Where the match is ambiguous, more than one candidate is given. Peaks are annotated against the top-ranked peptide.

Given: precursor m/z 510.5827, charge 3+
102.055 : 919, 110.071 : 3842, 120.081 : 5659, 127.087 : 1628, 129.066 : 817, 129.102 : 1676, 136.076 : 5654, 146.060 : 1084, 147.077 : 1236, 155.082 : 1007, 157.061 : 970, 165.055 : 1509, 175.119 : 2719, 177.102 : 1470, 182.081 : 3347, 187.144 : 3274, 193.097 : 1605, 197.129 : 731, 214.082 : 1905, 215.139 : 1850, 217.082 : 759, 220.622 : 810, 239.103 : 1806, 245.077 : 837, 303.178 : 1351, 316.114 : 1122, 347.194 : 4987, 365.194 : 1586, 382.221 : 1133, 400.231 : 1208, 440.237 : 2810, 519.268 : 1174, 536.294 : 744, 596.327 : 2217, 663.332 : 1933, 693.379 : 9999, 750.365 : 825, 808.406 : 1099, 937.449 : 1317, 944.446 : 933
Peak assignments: 175.12 y1 | 303.18 y3 | 440.24 y4 | 220.62 y4(2+) | 596.33 y6 | 693.38 y7 | 347.19 y7(2+) | 808.41 y8 | 937.45 y9 | 157.06 b2-18 | 214.08 b3-18 | 147.08 a2 | 127.09 int PG-28 | 129.07 int AG | 155.08 int PG | 187.14 int TL-28 | 197.13 int TL-18 | 215.14 int TL | 217.08 int ED-28 | 245.08 int ED | 365.19 int GVHA | 519.27 int PGVHAG | 102.06 imm. E | 110.07 imm. H | 120.08 imm. F
Peptide matches: {"SSGFTLEDPGVHAGR": "very strong, 99%"}
PTMs: none
Share of listed intensity explained: 68%
Bonds covered: 7 of 14
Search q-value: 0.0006
Neutral mass: 1528.726 Da

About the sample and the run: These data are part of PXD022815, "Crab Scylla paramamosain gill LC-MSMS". The origin of the sample is Scylla paramamosain. Label-free proteomics of mud crab gills to study responses to low (5 ppt) and high (33 ppt) salinity compared with 25 ppt control, after 6 hours and 10 days of exposure. Three individuals per group were sampled. The digest was prepared with trypsin. The peptide ions were fragmented by HCD; the mass spectrometer was Orbitrap Fusion Lumos.